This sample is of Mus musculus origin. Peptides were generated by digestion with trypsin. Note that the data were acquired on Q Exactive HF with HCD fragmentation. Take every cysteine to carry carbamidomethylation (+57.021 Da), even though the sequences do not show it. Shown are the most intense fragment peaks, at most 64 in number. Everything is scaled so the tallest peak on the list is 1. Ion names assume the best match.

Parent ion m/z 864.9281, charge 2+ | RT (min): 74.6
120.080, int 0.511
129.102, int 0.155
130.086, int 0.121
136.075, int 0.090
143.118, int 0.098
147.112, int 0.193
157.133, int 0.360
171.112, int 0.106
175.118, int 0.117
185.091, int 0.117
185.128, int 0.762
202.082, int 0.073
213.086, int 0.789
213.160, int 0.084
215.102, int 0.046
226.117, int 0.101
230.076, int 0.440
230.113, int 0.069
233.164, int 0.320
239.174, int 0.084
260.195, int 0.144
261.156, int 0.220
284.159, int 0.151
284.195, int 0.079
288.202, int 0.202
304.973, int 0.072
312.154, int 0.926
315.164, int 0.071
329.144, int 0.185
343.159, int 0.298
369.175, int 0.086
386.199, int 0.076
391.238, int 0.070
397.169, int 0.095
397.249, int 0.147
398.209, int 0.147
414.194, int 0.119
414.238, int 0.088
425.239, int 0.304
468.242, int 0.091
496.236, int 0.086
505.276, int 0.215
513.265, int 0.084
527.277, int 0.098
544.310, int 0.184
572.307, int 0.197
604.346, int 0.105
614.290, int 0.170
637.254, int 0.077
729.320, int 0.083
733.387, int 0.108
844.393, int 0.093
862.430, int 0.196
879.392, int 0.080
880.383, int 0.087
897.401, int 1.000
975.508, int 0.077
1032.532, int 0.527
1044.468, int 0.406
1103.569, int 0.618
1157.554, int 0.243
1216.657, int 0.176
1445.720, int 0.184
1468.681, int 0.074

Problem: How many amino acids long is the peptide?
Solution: Residues: 15.

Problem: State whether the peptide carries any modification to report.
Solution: Nope.

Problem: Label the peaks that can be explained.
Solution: y1 +K at 147.11, y3 +HN at 398.21, y5 +SE at 614.29, y6 +D at 729.32, y8 +PA at 897.40, y9 +F at 1044.47, y10 +L at 1157.55, y13 +PDV at 1468.68, b2 +LF at 261.16, b5 +PDV at 572.31, y1-H2O at 129.10, y1-NH3 at 130.09, y8-H2O at 879.39, y8-NH3 at 880.38, a2 at 233.16, a5 at 544.31, internal PDV at 312.15, internal PDVL at 425.24, internal PADSEH at 637.25, immonium F at 120.08

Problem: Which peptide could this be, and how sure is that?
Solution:
#1 LFPDVLFPADSEHNK (high)